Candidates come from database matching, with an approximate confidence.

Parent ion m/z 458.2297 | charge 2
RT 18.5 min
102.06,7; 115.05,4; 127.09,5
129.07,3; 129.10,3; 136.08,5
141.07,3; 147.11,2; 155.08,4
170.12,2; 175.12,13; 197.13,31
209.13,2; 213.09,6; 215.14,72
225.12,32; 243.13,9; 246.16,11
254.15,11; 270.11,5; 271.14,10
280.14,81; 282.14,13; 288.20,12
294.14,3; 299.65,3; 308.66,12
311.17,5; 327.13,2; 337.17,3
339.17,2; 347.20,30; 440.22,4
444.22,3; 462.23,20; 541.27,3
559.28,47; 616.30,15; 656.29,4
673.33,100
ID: ELGGPDTAR
Probability: 99%
Other candidates: n/a
Theoretical neutral mass: 914.4458 Da
Mass error: -1.0 ppm
Intensity explained: 86%
Backbone bonds with an ion: 7 of 8
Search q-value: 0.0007
Observed mass: 914.445 Da
Annotated peaks:
m/z 673.33: y7
m/z 280.14: y5²⁺
m/z 215.14: a2
m/z 559.28: y5
m/z 225.12: b2-H2O
m/z 347.20: y3
m/z 462.23: y4
m/z 616.30: y6
m/z 175.12: y1
m/z 282.14: b3-H2O
m/z 308.66: y6²⁺
m/z 246.16: y2
m/z 271.14: y5-H2O²⁺
m/z 243.13: b2
m/z 102.06: a1
m/z 213.09: internal PD
m/z 270.11: internal GPD
m/z 127.09: internal GP-CO
m/z 656.29: y7-NH3
m/z 155.08: internal GP
m/z 115.05: internal GG
m/z 299.65: y6-H2O²⁺
m/z 444.22: y4-H2O
m/z 337.17: y7²⁺
m/z 541.27: y5-H2O
m/z 339.17: b4-H2O
m/z 327.13: internal GGPD

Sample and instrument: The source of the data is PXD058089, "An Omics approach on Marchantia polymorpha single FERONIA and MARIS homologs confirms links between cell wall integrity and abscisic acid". Sample: Marchantia polymorpha. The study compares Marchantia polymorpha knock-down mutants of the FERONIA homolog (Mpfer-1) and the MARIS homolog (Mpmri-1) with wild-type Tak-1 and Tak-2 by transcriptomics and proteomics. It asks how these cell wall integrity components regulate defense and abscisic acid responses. Recorded for this sample: run type: fraction series; material: thallus with rhizoids; pooled conditions: Tak-1, Tak-2, Mpfer-1, Mpmri-1; extract: strong cation exchange fractionation; fraction: SCX fraction 5. The enzyme used for digestion was trypsin. Which instrument and fragmentation? Q Exactive Plus and HCD.